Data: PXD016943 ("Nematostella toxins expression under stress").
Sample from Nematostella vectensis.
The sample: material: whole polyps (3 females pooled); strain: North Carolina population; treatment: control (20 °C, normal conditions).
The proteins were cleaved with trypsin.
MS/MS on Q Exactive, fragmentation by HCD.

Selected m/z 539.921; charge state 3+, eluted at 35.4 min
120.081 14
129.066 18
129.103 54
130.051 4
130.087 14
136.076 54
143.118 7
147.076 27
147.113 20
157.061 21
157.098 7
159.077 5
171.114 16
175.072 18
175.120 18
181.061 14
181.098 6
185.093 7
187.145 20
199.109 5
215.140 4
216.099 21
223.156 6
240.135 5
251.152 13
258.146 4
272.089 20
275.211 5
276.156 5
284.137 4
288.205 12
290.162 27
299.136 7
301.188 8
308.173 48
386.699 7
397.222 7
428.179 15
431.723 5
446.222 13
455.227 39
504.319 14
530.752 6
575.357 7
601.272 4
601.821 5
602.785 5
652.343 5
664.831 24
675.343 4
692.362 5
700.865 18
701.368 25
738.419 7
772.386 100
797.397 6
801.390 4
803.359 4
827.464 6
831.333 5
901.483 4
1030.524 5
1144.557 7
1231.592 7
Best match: SSDPSNEYYATQKK
Conf.: 99%
Cleavages seen: 11 of 13; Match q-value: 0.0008; Protein: Histidine kinase/HSP90-like ATPase domain-containing protein (NEMVEDRAFT_v1g181671, A7RT97); Taxon: Nematostella vectensis
Fragment ions:
120.081 14 ?
129.066 18 ?
129.103 54 y1-H2O
130.051 4 ?
130.087 14 y1-NH3
136.076 54 immonium Y
143.118 7 ?
147.076 27 a2
147.113 20 y1
157.061 21 b2-H2O
157.098 7 ?
159.077 5 ?
171.114 16 ?
175.072 18 b2
175.120 18 ?
181.061 14 ?
181.098 6 ?
185.093 7 ?
187.145 20 ?
199.109 5 ?
215.140 4 ?
216.099 21 ?
223.156 6 ?
240.135 5 ?
251.152 13 ?
258.146 4 ?
272.089 20 b3-H2O
275.211 5 y2
276.156 5 ?
284.137 4 ?
288.205 12 ?
290.162 27 ?
299.136 7 internal PSN
301.188 8 ?
308.173 48 ?
386.699 7 ?
397.222 7 ?
428.179 15 internal PSNE
431.723 5 ?
446.222 13 ?
455.227 39 ?
504.319 14 y4
530.752 6 ?
575.357 7 y5
601.272 4 ?
601.821 5 ?
602.785 5 ?
652.343 5 ?
664.831 24 y11++
675.343 4 ?
692.362 5 ?
700.865 18 ?
701.368 25 ?
738.419 7 y6
772.386 100 ?
797.397 6 ?
801.390 4 ?
803.359 4 ?
827.464 6 ?
831.333 5 ?
901.483 4 y7
1030.524 5 y8
1144.557 7 y9
1231.592 7 y10